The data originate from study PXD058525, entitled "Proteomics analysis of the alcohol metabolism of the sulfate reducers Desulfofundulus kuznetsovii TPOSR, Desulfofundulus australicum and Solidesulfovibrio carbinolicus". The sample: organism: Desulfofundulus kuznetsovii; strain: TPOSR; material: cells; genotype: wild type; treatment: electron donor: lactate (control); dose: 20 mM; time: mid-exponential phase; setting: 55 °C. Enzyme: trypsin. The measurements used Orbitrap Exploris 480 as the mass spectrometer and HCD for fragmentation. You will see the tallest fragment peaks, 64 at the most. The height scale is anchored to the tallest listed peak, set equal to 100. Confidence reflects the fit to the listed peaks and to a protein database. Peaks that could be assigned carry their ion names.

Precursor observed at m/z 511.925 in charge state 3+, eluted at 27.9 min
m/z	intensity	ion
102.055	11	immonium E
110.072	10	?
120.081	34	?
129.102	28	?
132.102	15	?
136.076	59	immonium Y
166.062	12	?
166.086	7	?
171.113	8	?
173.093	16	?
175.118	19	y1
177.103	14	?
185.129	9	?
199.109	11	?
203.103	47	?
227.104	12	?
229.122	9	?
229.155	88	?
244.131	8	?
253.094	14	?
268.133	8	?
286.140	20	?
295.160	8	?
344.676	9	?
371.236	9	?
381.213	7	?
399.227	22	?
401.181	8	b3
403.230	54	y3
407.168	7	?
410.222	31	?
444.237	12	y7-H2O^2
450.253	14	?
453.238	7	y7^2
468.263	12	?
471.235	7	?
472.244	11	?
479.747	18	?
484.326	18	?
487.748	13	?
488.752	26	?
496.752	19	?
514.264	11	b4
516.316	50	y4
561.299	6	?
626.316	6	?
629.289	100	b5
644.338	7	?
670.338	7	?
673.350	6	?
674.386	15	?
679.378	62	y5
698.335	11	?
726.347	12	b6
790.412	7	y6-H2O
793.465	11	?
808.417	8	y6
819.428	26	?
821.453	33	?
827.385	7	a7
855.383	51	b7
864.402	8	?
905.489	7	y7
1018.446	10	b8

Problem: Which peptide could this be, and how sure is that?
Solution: DREIDPEYLLDR 0.99